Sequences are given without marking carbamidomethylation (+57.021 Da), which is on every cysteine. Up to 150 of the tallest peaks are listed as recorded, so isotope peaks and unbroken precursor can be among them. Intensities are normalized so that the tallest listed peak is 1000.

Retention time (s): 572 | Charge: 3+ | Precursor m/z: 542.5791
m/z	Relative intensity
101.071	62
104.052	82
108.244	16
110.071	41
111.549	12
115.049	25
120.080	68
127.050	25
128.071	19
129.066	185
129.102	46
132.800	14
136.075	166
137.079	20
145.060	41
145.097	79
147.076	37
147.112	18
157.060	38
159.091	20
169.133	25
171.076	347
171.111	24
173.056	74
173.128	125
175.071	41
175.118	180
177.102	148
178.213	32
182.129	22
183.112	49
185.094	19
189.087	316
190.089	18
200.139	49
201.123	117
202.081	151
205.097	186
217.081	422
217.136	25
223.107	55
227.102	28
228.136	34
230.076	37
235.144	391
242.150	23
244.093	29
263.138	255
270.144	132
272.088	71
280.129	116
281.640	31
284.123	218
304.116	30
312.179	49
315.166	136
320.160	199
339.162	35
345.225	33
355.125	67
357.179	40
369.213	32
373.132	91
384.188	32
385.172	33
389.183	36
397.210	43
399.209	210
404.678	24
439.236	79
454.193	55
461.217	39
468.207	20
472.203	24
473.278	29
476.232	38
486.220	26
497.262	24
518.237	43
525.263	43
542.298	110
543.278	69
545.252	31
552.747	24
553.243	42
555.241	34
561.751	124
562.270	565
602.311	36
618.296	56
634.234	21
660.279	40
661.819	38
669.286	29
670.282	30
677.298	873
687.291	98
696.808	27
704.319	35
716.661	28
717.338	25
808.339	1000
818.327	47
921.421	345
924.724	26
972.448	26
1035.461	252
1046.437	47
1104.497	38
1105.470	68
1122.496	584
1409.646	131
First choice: TDSSISNLMDYSHR
Estimated confidence: 99%
Mass error: +0.2 ppm; Bond coverage: 12 of 13
Marked peaks: y1 175.118 | y2 312.179 | y3 399.209 | y4 562.270 | y4++ 281.640 | y5 677.298 | y6 808.339 | y6++ 404.678 | y7 921.421 | y7++ 461.217 | y8 1035.461 | y8++ 518.237 | y9 1122.496 | y9++ 561.751 | y10++ 618.296 | y11++ 661.819 | y12 1409.646 | b2 217.081 | b3 304.116 | y4-NH3 545.252 | y5-NH3 660.279 | y9-H2O 1104.497 | y9-NH3 1105.470 | y9-H2O++ 552.747 | y9-NH3++ 553.243 | y12-NH3++ 696.808 | b4-H2O 373.132 | b5-H2O 486.220 | b7-H2O 687.291 | b10-H2O 1046.437 | a2 189.087 | internal SS-CO 147.076 | internal SS-H2O 157.060 | internal SI-CO 173.128 | internal SS 175.071 | internal SI-H2O 183.112 | internal SI 201.123 | internal SN 202.081 | internal ISN 315.166 | imm. M 104.052 | imm. H 110.071 | imm. Y 136.075 | imm. Y iso1 137.079 | a2 iso1 190.089

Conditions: Digestion enzyme: trypsin. Mass spectrometer: Orbitrap Fusion Lumos.